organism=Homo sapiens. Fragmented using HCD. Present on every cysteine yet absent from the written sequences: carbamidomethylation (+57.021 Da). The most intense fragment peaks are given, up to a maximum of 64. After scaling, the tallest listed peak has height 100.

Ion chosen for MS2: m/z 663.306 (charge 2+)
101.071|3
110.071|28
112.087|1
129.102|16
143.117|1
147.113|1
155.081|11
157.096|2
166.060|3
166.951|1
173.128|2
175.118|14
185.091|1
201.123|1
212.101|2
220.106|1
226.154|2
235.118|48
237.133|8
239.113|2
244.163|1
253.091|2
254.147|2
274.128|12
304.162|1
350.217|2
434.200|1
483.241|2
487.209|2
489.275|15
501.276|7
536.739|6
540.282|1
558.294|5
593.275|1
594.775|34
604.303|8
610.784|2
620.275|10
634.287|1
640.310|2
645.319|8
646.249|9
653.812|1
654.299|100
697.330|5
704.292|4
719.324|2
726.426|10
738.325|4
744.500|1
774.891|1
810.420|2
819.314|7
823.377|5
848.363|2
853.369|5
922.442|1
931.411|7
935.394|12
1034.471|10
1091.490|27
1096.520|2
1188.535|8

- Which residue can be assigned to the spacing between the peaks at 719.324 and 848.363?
  The gap equals 129.039 and corresponds to glutamate (E), which has a residue mass of 129.043.

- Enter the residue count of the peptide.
  Peptide length = 12 residues.

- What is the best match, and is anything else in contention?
  HPGVSEDDQVSR [secure]

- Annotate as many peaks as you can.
  175.118: y1; 489.275: y4; 604.303: y5; 719.324: y6; 848.363: y7; 935.394: y8; 1034.471: y9; 1091.490: y10; 1188.535: y11; 594.775: y11^2; 235.118: b2; 274.128: b3-H2O; 704.292: b7-H2O; 819.314: b8-H2O; 654.299: p-H2O^2; 129.102: GV-CO internal; 155.081: PG internal; 157.096: GV internal; 254.147: PGV internal; 101.071: Imm-Q; 110.071: Imm-H; 112.087: Imm-R-NH3